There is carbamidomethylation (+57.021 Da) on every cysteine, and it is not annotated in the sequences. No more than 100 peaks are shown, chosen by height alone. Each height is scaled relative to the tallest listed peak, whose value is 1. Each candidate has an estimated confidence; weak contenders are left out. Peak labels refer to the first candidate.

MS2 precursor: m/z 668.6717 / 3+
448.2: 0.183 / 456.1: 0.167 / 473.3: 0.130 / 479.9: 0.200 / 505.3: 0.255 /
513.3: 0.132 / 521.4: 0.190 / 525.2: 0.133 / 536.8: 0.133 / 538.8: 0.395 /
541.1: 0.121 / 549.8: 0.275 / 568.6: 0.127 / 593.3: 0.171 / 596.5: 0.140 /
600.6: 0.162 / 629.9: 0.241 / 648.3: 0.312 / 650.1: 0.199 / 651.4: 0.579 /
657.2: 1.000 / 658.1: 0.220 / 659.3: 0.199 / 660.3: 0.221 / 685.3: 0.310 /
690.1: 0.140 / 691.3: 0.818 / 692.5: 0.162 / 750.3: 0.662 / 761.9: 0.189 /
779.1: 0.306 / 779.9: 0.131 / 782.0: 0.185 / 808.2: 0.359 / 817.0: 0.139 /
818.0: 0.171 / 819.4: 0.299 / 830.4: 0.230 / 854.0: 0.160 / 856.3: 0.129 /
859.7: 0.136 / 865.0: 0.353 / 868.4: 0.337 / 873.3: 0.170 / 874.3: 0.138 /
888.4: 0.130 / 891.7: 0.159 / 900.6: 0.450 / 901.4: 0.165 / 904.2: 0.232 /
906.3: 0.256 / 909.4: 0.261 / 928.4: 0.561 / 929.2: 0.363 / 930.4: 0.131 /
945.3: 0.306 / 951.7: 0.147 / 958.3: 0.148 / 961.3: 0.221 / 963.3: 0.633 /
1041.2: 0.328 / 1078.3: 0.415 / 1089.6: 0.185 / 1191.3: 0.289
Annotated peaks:
448.2  y4+
505.3  y5+
521.4  b11++
538.8  y10++
549.8  b12++
593.3  b13++
648.3  b14-H2O++
657.2  b14++
660.3  y13++
685.3  b7+
691.3  y6+
750.3  b15++
779.1  b16++
819.4  y7+
888.4  y8-H2O+
906.3  y8+
909.4  y18++
928.4  b10+
929.2  b10+ isotope
963.3  y9+
Putative peptide: VSALSQVSGVLGSQWGDEGK (confident)
Modifications: none
Formula: C86H138N24O31
Monoisotopic mass: 2002.9960 Da
Error: -1.4 ppm
Explained intensity: 45%
Protein: Adenylosuccinate synthetase 1, chloroplastic (PURA1, Q10R17)
Order taken from the database: V1-S2, A3-V7, S8-V10, D17-K20

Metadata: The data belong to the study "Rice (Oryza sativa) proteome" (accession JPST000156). The analysed material came from Oryza sativa. Sample conditions: material: undifferentiated cultured cells; extract: tryptic digest. Digestion of the proteins employed trypsin. The data come from LTQ Orbitrap. Fragment tolerance: 0.5 m/z.